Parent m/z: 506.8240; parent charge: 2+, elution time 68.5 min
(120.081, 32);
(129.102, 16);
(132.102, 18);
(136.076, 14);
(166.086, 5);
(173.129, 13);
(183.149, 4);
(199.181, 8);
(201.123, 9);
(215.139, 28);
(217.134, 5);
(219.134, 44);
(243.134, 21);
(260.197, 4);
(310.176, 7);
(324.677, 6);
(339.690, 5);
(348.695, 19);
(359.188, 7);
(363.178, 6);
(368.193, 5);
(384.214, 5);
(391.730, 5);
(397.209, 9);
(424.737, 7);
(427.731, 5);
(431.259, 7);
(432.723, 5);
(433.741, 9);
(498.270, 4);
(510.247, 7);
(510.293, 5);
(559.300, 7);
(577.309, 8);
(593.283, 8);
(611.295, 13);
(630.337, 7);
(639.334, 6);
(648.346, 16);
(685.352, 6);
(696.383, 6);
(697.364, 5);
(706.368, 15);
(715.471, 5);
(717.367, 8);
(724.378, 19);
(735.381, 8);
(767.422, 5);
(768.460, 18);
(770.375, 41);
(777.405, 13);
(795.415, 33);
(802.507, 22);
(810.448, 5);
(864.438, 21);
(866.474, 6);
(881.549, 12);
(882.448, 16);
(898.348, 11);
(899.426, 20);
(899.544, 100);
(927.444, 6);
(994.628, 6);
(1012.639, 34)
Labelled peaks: 132.102 (y1); 260.197 (y2); 715.471 (y6); 802.507 (y7); 899.544 (y8); 881.549 (b8); 183.149 (a2); 1012.639 (precursor)
Best match: LPSDVKLKL
ID confidence: highly likely
Alternatives: ISPDLVKKI, less likely
Molecular formula: C47H85N11O13
Calculated monoisotopic mass: 1011.6328 Da
Explained intensity: 24%
Bonds covered: 5 of 8
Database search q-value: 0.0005
Source protein: Helicase MOV-10 (MOV10, Q9HCE1)
Position in protein: 484-492
Species: Homo sapiens

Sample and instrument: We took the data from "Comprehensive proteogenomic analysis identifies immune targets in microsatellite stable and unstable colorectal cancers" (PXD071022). The sample derives from Homo sapiens. Experimental condition: material: primary tumor tissue (rectum); clinical group: rectum adenocarcinoma; extract: HLA class I peptides (W6/32 immunoprecipitation). Keep in mind that nobody digested this sample with a protease before measuring it. Instrument: Orbitrap Ascend.